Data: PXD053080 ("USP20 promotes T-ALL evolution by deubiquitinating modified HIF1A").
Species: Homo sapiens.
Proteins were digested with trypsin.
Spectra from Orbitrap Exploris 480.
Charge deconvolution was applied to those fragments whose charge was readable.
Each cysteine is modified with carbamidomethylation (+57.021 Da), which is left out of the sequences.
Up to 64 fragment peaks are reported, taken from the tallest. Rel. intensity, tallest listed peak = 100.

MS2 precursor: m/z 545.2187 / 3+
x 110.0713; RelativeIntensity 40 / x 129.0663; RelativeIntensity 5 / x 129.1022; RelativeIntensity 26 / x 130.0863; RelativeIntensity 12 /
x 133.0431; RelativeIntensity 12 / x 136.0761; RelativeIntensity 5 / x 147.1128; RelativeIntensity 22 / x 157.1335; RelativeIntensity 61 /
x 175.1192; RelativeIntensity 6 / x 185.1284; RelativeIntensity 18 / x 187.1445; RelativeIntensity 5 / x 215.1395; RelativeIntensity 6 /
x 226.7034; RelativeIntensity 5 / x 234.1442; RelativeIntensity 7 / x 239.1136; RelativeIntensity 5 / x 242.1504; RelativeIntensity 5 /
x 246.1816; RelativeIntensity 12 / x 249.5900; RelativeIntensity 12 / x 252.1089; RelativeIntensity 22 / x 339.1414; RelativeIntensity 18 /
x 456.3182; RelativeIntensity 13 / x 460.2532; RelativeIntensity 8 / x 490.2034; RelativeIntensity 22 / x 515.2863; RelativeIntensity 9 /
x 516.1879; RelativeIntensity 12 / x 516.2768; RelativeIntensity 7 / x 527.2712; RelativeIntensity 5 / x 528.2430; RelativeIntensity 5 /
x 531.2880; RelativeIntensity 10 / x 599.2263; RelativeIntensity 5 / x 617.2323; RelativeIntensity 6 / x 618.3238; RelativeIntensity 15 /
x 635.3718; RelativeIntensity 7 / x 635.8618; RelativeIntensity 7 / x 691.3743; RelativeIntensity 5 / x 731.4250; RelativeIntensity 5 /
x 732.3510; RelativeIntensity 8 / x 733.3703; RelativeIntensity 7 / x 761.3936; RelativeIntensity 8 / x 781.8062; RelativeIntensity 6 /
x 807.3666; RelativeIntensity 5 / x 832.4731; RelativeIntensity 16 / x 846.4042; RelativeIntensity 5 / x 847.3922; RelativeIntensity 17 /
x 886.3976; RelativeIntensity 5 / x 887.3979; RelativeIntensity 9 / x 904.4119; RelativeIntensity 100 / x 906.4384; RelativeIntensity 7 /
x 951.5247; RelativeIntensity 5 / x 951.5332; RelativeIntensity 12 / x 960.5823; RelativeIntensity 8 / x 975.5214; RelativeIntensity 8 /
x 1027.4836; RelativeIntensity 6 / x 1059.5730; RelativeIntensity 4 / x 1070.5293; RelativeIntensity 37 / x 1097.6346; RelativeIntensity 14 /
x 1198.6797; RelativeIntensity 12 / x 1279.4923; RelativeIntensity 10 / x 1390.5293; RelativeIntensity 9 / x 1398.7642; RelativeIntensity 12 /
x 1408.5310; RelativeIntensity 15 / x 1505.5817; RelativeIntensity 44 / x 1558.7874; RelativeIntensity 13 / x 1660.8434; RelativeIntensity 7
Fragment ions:
* 147.1128 = y(1)+
* 234.1442 = y(2)+
* 1279.4923 = y(10)+
* 1408.5310 = y(11)+
* 1505.5817 = y(12)+
* 781.8062 = y(13)++
* 129.0663 = b(2)+
* 129.1022 = y(1)-H2O+
* 130.0863 = y(1)-NH3+
* 1390.5293 = y(11)-H2O+
* 110.0713 = immonium H
* 133.0431 = immonium C(cam)
Interpretation: AGPECLHCEEGCSK - fairly confident
Molecular formula: C63H100N20O25S3
Calculated mass: 1632.6331 Da
Precursor error: +0.7 ppm
Matched intensity: 24%
Bond coverage: 6 of 13
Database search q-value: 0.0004
Neutral mass: 1632.634 Da